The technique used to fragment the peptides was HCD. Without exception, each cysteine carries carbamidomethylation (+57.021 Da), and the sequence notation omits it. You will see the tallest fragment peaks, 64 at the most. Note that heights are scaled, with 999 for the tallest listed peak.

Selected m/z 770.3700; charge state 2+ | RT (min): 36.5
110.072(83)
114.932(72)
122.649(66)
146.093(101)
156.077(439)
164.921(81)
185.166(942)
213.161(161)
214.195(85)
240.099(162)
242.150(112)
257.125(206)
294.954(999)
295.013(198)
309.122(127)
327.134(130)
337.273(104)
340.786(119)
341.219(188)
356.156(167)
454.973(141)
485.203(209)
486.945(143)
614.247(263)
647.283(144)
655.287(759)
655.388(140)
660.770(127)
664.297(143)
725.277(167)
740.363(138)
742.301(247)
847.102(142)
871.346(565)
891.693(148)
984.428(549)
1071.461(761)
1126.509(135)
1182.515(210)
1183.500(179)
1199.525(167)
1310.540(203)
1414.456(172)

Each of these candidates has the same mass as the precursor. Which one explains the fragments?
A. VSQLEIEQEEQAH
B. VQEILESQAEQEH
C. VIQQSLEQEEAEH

C
The matched b and y ions number 1 for A, 1 for B and 12 for C.

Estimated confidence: 0.99
Identified fragments: 110.07 (immonium H), 156.08 (y1), 185.17 (a2), 213.16 (b2), 242.15 (internal IQ), 257.13 (internal QQ), 341.22 (b3), 356.16 (y3), 485.20 (y4), 614.25 (y5), 655.29 (y11-H2O^2), 664.30 (y11^2), 725.28 (y6-NH3), 742.30 (y6), 871.35 (y7), 984.43 (y8), 1071.46 (y9), 1199.53 (y10), 1310.54 (y11-NH3)